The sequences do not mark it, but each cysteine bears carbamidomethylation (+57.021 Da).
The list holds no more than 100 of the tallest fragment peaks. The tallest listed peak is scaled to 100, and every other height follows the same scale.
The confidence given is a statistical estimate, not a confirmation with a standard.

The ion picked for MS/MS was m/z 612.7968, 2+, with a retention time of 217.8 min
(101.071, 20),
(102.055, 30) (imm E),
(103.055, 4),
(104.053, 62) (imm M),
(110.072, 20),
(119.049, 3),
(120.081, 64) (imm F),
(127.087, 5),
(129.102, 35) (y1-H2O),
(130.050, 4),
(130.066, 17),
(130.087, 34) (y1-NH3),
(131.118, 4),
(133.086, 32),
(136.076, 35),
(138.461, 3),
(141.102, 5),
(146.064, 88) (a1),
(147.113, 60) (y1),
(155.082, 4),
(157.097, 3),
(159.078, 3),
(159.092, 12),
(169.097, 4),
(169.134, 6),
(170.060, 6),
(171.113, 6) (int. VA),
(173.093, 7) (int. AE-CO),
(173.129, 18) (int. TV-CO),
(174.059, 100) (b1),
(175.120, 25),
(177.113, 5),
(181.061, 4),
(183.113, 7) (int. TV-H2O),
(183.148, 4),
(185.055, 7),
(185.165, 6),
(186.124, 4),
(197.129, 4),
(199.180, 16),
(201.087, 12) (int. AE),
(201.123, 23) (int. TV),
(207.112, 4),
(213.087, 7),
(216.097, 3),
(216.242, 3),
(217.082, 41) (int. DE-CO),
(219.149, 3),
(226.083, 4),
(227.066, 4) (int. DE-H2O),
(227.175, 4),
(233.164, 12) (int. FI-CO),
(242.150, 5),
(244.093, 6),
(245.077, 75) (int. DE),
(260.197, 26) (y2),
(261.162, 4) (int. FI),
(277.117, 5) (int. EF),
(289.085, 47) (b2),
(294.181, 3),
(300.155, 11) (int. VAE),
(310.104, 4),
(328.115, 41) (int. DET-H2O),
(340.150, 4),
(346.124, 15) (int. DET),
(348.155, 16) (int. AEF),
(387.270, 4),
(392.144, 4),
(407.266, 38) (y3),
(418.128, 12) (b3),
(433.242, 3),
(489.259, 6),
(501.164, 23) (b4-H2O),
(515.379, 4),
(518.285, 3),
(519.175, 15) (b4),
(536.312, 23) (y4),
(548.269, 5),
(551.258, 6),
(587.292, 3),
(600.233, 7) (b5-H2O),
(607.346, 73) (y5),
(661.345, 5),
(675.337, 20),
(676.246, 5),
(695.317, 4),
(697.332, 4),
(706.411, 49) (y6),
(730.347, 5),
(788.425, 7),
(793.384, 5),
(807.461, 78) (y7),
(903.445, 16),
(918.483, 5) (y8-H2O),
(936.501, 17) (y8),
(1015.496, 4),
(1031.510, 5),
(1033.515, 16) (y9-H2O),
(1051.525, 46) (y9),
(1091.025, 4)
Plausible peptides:
* [+42.0106]-MDETVAEFIK (prob. 99%)
Elemental formula: C54H85N11O19S
Calculated mass: 1223.5744 Da
Precursor mass error: +3.8 ppm
Order not shown by the fragments: none

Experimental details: The biological source of the sample is Homo sapiens. The sample: material: cell line; strain: TOV112DR. The enzyme used for digestion was trypsin. The spectra were recorded with HCD fragmentation.